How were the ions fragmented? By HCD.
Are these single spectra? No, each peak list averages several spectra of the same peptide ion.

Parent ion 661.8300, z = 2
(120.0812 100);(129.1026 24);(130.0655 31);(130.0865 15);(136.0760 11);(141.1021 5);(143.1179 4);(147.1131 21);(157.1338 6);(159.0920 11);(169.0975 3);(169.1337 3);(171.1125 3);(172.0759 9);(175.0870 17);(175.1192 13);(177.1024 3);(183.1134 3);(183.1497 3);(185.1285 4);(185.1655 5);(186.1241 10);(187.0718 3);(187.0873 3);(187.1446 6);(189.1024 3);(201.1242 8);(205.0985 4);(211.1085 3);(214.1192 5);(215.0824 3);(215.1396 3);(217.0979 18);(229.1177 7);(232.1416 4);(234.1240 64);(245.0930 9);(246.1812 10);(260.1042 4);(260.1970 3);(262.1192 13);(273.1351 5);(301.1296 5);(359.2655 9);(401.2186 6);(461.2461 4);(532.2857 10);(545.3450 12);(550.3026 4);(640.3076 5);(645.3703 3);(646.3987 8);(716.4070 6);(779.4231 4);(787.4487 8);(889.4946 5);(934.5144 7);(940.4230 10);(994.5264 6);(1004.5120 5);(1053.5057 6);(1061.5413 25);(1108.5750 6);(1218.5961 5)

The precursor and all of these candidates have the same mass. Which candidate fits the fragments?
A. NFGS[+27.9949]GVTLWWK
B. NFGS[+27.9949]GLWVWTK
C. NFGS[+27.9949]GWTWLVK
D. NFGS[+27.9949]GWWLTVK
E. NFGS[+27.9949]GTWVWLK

C, sequence NFGS[+27.9949]GWTWLVK. Counting the matched b and y ions gives 5 for A, 5 for B, 9 for C, 7 for D and 7 for E.

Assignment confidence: 99%
Fragment annotation: Imm-F at 120.08, y1-H2O at 129.10, y1-NH3 at 130.09, y1 at 147.11, Imm-W at 159.09, FG-CO internal at 177.10, FG internal at 205.10, a2 at 234.12, b2-NH3 at 245.09, y2 at 246.18, b2 at 262.12, b3-H2O at 301.13, y3 at 359.27, TWL internal at 401.22, y4 at 545.35, y5 at 646.40, y7 at 889.49, y8 at 1004.51, y9 at 1061.54